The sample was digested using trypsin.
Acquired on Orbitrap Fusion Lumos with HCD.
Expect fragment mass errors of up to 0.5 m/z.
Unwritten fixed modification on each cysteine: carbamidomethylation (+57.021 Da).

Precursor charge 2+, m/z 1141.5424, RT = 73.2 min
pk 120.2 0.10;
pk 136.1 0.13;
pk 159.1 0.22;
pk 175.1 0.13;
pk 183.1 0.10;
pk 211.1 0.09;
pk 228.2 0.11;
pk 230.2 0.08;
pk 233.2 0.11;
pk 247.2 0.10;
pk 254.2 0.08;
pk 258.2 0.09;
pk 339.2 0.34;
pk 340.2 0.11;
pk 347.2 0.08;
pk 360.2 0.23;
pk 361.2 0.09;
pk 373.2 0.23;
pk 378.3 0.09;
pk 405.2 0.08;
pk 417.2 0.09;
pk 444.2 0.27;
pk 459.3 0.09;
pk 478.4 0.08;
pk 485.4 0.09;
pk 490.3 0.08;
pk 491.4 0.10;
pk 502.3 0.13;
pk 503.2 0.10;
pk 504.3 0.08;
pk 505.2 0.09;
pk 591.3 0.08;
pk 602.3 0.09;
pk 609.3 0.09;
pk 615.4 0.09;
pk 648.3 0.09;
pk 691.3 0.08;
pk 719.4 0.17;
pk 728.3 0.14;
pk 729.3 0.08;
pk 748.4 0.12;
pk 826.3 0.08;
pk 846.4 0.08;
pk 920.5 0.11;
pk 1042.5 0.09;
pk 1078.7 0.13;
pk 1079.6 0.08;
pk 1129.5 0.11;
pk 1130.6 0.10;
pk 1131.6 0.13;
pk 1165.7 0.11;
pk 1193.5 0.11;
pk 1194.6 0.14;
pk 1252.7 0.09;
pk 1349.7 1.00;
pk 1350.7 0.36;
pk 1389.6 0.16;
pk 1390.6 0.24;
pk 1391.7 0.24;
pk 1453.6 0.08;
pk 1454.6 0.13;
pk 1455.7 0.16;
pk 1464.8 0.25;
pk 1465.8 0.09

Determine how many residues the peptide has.
It has 22 residues.

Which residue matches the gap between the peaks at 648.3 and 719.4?
A residue mass of 71.0, that of alanine (A), matches the observed gap of 71.1.

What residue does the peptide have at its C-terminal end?
Arginine, R.

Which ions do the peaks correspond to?
1349.7: y13 | 1350.7: y13 isotope | 444.2: b4 | 1464.8: y14 | 373.2: b3 | 719.4: b7 | 1078.7: y10 | 175.1: y1 | 748.4: y6 | 920.5: y8 | 1165.7: y11 | 120.2: Imm-F | 1465.8: y14 isotope | 1252.7: y12 | 648.3: b6 | 591.3: b5 | 691.3: a7 | 504.3: y4 | 1079.6: y10 isotope

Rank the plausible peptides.
DAWAFGAVDPSSGTATLMETVR
Reliability: 99%